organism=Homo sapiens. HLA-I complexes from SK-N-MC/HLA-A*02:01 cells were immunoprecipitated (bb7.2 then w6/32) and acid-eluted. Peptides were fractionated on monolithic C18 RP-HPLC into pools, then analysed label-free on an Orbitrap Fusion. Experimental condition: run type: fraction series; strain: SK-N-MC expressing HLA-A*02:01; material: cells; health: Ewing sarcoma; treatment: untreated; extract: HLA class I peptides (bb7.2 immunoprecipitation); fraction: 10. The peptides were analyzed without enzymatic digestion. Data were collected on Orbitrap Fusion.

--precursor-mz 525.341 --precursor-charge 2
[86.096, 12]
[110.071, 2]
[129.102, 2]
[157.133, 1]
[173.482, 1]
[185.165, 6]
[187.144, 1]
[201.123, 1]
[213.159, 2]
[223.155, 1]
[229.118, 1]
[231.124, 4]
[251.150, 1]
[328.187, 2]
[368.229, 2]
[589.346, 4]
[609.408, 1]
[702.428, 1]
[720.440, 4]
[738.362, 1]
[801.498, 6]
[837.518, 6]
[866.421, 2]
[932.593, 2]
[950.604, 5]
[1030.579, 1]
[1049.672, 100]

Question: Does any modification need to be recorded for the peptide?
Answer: None to report.

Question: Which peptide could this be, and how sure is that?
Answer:
1) VLDIIKHIV	near certain, 99%

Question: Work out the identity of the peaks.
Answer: 1049.67 is prec, 86.10 is L/I immonium, 185.17 is a2, 801.50 is b7-18, 837.52 is y7, 950.60 is y8, 932.59 is b8, 213.16 is b2, 328.19 is b3, 368.23 is y3, 110.07 is H immonium, 609.41 is y5

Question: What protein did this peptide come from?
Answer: Serine/threonine-protein kinase OSR1 (OXSR1, O95747), residues 100 to 108.

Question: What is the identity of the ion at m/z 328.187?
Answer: That peak, m/z 328.187, is b3: the first 3 residues (VLD), charge 1+.